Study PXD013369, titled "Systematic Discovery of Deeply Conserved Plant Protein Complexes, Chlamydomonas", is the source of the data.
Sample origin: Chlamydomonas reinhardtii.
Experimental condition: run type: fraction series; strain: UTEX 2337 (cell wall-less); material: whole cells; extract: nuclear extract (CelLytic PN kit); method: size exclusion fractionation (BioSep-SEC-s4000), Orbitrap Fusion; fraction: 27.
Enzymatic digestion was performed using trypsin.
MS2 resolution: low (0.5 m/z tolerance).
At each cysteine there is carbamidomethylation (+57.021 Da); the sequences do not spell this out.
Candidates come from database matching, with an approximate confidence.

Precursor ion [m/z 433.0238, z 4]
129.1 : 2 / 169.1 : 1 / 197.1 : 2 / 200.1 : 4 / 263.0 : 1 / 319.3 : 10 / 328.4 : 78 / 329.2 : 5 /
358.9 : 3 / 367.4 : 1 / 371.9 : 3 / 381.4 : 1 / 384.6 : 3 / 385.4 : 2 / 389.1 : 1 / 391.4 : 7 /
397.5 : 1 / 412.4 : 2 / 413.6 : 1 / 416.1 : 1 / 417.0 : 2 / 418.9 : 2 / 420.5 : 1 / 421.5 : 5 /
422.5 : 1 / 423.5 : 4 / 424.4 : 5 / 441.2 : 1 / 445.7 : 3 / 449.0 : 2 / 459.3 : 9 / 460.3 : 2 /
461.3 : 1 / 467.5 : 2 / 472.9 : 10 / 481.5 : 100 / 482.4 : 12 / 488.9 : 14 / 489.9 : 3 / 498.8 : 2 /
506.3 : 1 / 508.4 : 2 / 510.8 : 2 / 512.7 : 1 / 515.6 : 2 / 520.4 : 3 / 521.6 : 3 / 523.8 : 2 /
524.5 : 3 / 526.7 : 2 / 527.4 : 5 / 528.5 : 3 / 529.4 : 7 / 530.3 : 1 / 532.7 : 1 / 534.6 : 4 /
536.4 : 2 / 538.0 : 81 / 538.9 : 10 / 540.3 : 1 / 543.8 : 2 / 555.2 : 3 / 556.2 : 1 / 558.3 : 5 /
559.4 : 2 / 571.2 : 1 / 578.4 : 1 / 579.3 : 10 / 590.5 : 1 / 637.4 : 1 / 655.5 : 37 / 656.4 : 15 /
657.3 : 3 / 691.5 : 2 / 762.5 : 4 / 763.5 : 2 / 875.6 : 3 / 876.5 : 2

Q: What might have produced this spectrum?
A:
1. KAPSGPKPVVIPVSKPK (99%)

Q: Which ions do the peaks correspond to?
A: 200.1 [b2] | 328.4 [y6^2] | 459.3 [y4] | 460.3 [y4+i] | 481.5 [b10^2] | 520.4 [b6-H2O] | 538.0 [b11^2] | 558.3 [y5] | 559.4 [y5+i] | 655.5 [y6] | 656.4 [y6+i]

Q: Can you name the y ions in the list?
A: y4, y5 and y6.

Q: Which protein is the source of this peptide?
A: SAM-dependent MTase RsmB/NOP-type domain-containing protein (CHLRE_06g273413v5, A0A2K3DNJ8), residues 660 to 676.

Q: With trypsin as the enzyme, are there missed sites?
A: Yes, 1; the enzyme did not cut after K1.

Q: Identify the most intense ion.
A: The signal at m/z 481.5 is annotated b10^2: the first 10 residues (KAPSGPKPVV), charge 2+.